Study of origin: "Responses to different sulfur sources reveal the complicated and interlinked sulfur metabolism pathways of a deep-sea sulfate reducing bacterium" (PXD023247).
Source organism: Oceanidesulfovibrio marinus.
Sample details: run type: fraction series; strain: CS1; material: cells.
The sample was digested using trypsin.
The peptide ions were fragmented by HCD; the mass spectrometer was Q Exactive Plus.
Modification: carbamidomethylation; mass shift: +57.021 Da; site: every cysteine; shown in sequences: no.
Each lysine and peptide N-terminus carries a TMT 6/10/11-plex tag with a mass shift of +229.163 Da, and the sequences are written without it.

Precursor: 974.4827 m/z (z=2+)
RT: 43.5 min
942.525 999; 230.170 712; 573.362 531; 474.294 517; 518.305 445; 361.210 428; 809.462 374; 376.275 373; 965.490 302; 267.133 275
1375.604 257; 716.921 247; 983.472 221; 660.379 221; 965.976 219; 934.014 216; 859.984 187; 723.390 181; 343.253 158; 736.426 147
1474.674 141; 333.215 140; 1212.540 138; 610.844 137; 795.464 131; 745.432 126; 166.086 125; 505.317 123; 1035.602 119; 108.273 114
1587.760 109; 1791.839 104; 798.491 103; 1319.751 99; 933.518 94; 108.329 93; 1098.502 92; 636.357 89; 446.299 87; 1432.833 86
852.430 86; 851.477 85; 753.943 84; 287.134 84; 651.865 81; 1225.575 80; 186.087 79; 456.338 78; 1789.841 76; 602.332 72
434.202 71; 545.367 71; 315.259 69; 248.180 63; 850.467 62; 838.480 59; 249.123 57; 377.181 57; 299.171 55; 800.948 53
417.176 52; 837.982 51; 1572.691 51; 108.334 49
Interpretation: MLVYNDMESMEK, near certain
Mods: only the fixed ones; Formula: C78[13C]8H140N16[15N]2O26S3; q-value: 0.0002; Observed mass: 1946.951 Da
Marked peaks: 376.275 y1, 505.317 y2, 636.357 y3, 723.390 y4, 852.430 y5, 983.472 y6, 1098.502 y7, 1212.540 y8, 1375.604 y9, 1474.674 y10, 1587.760 y11, 361.210 b1, 474.294 b2, 573.362 b3, 736.426 b4, 850.467 b5, 965.490 b6, 1225.575 b8, 1572.691 b11, 333.215 a1, 446.299 a2, 545.367 a3, 965.976 parent-NH3^2, 377.181 int(VYN), 230.170 whole tag